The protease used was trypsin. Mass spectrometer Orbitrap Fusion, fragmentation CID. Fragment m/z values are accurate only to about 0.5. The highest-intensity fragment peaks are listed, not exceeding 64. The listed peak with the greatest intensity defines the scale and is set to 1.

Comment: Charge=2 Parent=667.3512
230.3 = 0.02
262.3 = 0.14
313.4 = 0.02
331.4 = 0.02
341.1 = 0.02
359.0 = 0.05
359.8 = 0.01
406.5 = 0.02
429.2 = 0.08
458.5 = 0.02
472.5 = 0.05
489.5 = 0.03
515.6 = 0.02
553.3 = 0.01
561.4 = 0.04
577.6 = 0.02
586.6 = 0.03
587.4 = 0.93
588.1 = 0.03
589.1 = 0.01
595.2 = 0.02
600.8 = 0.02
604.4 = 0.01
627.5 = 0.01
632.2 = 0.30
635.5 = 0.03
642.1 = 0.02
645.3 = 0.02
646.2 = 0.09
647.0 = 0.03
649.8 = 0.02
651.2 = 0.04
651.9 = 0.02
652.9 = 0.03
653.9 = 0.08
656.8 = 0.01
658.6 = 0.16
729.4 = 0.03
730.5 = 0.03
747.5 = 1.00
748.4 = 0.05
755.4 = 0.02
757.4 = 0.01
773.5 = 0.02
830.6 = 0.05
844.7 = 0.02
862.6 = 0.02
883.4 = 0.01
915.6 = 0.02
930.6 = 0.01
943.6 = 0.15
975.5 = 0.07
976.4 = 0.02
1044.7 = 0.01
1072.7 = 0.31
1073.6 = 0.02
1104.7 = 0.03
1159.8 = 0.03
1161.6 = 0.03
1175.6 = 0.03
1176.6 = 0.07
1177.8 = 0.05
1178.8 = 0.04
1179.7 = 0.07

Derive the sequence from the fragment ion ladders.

Precursor neutral mass is 1332.688 Da (m/z 667.3512, charge state 2+).

For the y series, read from the C-terminus and start from water plus a proton (19.018):
y2 262.3: +243.3 = a gap that fits D + Q, or E + N, or G + W, or R + S (order open)
y ion 561.4: +299.1 = a gap that fits L/I + W (order open)
y ion 747.5: +186.1 = W
y ion 862.6: +115.1 = D
y ion 975.5: +112.9 = L/I
Gap between the last y ion and the whole peptide (MH+): 358.2 = E with the terminal +229.16

The b-ion series, read from the N-terminus, with a start of 1.007 (one proton):
b2 472.5: +471.5 = a gap that fits E + L/I, or N + Q, after taking off the terminal +229.16 (order open)
b3 587.4: +114.9 = D
b4 773.5: +186.1 = W
b5 830.6: +57.1 = G
b6 943.6: +113.0 = L/I
b7 1072.7: +129.1 = E
b8 1159.8: +87.1 = S
(MH+ - H2O) less the final b ion: 155.9 = R

Calculated mass 1332.688 Da; matched peptide [TMT6plex]-ELDWGIESR. The mass differences alone cannot distinguish L from I.

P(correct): 0.99
Identified fragments: y2 (262.3); b2 (472.5); y5 (561.4); b3 (587.4); p-18^2 (658.6); y6-18 (729.4); y6-17 (730.5); y6 (747.5); y6 M+1 (748.4); b4 (773.5); b5 (830.6); y7 (862.6); a6 (915.6); b6 (943.6); y8 (975.5); y8 M+1 (976.4); b7 (1072.7); b7 M+1 (1073.6); b8 (1159.8)